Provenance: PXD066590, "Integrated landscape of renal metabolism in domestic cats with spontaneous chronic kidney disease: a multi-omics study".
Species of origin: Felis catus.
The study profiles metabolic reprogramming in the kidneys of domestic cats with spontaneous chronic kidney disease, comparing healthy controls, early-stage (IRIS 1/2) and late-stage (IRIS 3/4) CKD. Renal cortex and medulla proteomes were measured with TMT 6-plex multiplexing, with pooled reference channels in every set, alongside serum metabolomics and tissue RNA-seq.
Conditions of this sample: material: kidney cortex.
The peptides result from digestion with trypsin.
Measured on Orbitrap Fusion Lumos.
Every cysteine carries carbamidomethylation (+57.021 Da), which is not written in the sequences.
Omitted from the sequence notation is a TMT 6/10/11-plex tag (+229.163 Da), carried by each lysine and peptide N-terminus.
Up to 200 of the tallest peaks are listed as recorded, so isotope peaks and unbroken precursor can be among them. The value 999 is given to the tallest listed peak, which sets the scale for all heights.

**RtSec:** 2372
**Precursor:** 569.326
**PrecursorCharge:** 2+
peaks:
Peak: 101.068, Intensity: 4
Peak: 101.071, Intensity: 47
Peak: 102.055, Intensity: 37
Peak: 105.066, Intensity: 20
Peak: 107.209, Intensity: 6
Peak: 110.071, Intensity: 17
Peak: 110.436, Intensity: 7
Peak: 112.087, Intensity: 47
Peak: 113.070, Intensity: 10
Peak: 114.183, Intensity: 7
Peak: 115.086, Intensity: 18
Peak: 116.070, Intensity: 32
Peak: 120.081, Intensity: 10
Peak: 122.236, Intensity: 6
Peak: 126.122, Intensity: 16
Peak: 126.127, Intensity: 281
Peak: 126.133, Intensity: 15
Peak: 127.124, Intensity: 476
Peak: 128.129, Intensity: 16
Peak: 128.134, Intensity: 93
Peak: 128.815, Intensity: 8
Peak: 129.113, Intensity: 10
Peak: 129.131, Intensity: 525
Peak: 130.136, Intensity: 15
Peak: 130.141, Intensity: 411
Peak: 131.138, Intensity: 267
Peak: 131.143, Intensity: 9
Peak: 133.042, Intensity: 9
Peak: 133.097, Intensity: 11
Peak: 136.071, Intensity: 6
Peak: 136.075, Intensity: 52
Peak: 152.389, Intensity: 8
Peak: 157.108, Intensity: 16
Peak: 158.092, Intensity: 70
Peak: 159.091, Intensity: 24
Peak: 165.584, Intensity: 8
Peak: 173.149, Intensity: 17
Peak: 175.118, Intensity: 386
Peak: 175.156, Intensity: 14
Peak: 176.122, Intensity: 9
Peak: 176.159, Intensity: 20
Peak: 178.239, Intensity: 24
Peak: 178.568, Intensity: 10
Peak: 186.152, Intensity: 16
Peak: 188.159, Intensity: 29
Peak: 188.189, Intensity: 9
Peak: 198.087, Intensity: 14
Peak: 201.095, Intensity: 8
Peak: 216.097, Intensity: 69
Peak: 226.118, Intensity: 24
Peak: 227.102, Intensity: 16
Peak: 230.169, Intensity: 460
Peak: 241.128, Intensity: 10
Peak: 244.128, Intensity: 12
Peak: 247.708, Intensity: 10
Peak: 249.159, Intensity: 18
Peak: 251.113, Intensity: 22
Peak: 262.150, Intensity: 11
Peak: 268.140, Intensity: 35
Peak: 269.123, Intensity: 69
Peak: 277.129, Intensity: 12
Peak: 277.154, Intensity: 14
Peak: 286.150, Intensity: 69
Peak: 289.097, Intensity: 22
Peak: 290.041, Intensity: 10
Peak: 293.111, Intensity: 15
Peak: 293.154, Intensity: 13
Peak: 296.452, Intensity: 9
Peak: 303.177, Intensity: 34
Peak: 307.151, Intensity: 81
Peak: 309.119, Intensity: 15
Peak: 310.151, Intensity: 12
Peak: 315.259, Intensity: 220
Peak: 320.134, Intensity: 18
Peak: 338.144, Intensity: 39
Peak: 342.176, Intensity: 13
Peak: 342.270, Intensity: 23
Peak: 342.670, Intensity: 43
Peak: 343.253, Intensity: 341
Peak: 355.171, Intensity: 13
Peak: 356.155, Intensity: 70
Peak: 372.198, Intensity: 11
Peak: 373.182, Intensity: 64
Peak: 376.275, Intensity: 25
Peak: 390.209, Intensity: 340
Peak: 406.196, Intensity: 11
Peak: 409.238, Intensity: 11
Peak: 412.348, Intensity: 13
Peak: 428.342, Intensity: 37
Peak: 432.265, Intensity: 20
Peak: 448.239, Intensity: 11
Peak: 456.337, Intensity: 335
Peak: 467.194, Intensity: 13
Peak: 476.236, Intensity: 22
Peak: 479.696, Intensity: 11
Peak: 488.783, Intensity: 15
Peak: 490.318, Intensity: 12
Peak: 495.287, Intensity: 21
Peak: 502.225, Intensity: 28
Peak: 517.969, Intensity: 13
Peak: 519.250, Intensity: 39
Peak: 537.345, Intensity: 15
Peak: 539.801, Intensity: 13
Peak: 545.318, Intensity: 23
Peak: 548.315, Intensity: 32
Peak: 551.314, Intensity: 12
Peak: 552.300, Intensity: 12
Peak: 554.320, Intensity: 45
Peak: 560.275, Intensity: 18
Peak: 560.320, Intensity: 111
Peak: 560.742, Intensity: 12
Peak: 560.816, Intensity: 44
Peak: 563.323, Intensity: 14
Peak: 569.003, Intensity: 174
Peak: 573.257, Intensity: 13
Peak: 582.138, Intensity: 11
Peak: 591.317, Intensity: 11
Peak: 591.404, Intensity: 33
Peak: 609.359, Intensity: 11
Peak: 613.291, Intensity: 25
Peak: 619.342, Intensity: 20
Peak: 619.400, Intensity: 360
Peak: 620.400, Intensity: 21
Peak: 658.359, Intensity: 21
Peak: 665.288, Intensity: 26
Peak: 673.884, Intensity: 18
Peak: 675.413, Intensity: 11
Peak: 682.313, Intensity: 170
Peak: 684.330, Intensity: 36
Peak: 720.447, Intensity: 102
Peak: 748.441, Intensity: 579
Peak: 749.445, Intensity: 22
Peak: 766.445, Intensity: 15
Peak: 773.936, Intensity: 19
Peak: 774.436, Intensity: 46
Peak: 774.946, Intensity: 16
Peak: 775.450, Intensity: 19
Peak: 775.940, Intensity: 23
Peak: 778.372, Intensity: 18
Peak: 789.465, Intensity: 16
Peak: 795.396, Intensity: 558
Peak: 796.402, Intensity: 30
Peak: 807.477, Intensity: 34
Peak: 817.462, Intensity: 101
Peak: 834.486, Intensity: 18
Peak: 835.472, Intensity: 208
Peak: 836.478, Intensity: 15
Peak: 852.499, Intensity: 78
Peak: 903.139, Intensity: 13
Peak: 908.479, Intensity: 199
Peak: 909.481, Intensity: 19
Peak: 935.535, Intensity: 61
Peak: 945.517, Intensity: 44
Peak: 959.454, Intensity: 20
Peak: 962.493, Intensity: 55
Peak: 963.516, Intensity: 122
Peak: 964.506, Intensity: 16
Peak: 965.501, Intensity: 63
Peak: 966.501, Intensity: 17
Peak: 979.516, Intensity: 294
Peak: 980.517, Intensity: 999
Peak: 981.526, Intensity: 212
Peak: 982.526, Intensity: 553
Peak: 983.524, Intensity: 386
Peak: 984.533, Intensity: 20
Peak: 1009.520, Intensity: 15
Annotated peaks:
ion	m/z
Q immonium	101.071
E immonium	102.055
R-NH3 immonium	112.087
reporter ion	126.122
reporter ion	126.127
reporter ion	126.133
reporter ion	127.124
reporter ion	128.129
reporter ion	128.134
R immonium	129.113
reporter ion	129.131
reporter ion	130.136
reporter ion	130.141
reporter ion	131.138
reporter ion	131.143
Y immonium	136.075
y1-H2O	157.108
y1-NH3	158.092
y1	175.118
y1 iso1	176.122
internal-SQ-H2O	198.087
internal-SQ	216.097
cleaved tag	230.169
internal-LY-CO	249.159
internal-LY	277.154
y2-NH3	286.150
internal-YE	293.111
y2	303.177
a1	315.259
b1	343.253
y3-H2O	372.198
y3-NH3	373.182
y3	390.209
internal-LYE	406.196
a2	428.342
b2	456.337
y4-NH3	502.225
y4	519.250
precursor-H2O 2+	560.320
a3	591.404
b3	619.400
b3 iso1	620.400
y5-NH3	665.288
y5	682.313
a4	720.447
b4	748.441
b4 iso1	749.445
y6-NH3	778.372
y6	795.396
y6 iso1	796.402
a5	807.477
b5-H2O	817.462
b5	835.472
b5 iso1	836.478
b6-H2O	945.517
Possible peptides:
1) ILYESQR	very strong
PTMs: only the fixed ones
Matched intensity: 59%
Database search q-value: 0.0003
Residues the ladder does not order: none